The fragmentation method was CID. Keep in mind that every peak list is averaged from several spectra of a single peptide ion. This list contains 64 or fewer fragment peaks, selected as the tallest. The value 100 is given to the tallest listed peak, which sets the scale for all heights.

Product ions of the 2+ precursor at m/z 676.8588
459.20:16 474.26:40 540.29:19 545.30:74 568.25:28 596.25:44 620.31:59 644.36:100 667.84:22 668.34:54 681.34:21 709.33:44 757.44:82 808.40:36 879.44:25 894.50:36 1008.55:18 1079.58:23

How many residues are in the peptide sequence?
12 residues long.

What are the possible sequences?
IC(cam)ANHLVAPTTR, very high, 99%

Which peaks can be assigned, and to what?
474.26  y4
545.30  y5
644.36  y6
757.44  y7
894.50  y8
1008.55  y9
1079.58  y10
540.29  y10++
620.31  y11++
459.20  b4
596.25  b5
709.33  b6
808.40  b7
879.44  b8
568.25  a5
681.34  a6
667.84  precursor-H2O++
668.34  precursor-NH3++

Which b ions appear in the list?
b4, b5, b6, b7 and b8.